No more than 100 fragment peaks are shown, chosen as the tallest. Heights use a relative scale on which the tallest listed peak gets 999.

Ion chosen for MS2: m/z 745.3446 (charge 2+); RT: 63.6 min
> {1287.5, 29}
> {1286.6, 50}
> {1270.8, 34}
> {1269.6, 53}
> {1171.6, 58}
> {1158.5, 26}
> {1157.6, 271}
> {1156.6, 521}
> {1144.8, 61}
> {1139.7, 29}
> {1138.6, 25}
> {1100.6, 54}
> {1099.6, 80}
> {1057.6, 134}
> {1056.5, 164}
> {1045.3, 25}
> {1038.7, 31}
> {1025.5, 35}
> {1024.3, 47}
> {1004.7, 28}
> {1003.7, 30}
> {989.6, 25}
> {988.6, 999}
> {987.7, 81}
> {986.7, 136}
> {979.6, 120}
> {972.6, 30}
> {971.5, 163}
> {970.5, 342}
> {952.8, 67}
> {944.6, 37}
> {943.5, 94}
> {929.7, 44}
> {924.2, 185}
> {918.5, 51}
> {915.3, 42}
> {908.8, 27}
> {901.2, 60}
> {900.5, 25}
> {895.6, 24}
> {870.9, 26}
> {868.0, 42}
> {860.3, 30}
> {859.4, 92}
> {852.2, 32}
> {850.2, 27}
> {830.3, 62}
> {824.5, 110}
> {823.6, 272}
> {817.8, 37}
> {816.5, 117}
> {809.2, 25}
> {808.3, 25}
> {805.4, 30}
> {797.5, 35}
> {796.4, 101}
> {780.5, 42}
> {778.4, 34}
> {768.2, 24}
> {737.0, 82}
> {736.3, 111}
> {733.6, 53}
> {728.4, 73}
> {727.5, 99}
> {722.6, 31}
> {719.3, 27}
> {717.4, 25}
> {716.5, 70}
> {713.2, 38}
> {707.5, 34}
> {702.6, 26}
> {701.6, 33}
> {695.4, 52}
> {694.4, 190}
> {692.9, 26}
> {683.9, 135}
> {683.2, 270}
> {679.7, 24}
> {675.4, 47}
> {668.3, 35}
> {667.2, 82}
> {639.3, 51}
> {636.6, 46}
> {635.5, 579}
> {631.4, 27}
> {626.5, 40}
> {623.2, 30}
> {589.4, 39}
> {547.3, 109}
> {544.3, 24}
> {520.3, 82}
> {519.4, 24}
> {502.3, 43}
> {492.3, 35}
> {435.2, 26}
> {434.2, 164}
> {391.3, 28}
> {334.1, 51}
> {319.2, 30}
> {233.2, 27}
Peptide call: GYIGEFEFIDDGK, probability 99%
PTMs: none
Chemical formula: C69H96N14O23
Calculated mass: 1488.6773 Da
Cleavages seen: 10 of 12
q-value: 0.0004
What each peak is: 319.2 [y3], 434.2 [y4], 547.3 [y5], 694.4 [y6], 970.5 [y8], 1099.6 [y9], 1156.6 [y10], 635.5 [y11++], 391.3 [b4], 520.3 [b5], 667.2 [b6], 796.4 [b7], 943.5 [b8], 1056.5 [b9], 1171.6 [b10], 1286.6 [b11], 805.4 [y7-H2O], 1138.6 [y10-H2O], 502.3 [b5-H2O], 778.4 [b7-H2O], 492.3 [a5], 639.3 [a6], 736.3 [precursor-H2O++], 435.2 [y4 isotope], 668.3 [b6 isotope], 695.4 [y6 isotope], 797.5 [b7 isotope], 944.6 [b8 isotope], 971.5 [y8 isotope], 1057.6 [b9 isotope], 1100.6 [y9 isotope], 1157.6 [y10 isotope], 1287.5 [b11 isotope]

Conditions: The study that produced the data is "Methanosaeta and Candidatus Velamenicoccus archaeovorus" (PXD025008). Sample conditions: run type: fraction series; organism: Methanosaeta and Candidatus Velamenicoccus archaeovorus (enrichment culture); material: cells; medium: methanogenic medium with limonene as carbon source; fraction: gel slice 10. Digested with trypsin. Acquisition: CID on LTQ Orbitrap Velos. Fragment tolerance: 0.5 m/z.